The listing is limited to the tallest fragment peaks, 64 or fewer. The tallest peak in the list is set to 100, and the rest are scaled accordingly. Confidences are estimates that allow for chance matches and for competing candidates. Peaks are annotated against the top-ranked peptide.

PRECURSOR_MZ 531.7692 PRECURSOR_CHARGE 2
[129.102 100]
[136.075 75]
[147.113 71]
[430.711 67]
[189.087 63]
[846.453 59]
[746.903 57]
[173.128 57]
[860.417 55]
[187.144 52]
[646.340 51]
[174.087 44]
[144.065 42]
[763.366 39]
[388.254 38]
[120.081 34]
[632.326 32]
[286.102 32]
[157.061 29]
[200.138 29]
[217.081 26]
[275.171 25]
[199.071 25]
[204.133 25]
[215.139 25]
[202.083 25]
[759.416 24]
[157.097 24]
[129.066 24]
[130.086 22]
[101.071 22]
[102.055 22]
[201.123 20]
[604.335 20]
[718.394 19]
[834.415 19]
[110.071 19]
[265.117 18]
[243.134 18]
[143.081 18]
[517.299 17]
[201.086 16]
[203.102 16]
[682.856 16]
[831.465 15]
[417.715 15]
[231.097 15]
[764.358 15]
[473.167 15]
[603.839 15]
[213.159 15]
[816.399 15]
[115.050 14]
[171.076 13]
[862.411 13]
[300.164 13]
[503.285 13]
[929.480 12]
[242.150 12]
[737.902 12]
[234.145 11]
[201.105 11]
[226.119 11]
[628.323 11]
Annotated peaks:
immonium Q: 101.071
immonium E: 102.055
y1-H2O: 129.102
y1-NH3: 130.086
y1: 147.113
a2: 189.087
b2-H2O: 199.071
b2: 217.081
y2: 275.171
b3-H2O: 286.102
y3: 388.254
y4: 517.299
y5-H2O: 628.323
y5: 646.340
y6: 759.416
y7: 846.453
Likeliest peptide: DTSLEELQK
Probability correct: 99%
Mods: none
Chemical formula: C44H75N11O19
Precursor mass error: -0.2 ppm
Share of listed intensity explained: 34%
Cleavages seen: 7 of 8
Residues the ladder does not order: D1-T2
Probable second peptide in the scan: NSPMEDLGAK, 2+, precursor 531.25. Ions: b2 202.083, y5 503.285, y6 632.326, y7 763.366, y8 860.417

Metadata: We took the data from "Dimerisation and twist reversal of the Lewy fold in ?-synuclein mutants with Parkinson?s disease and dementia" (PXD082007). Organism of origin: Homo sapiens. The proteins underwent trypsin digestion. The peptide ions were fragmented by HCD.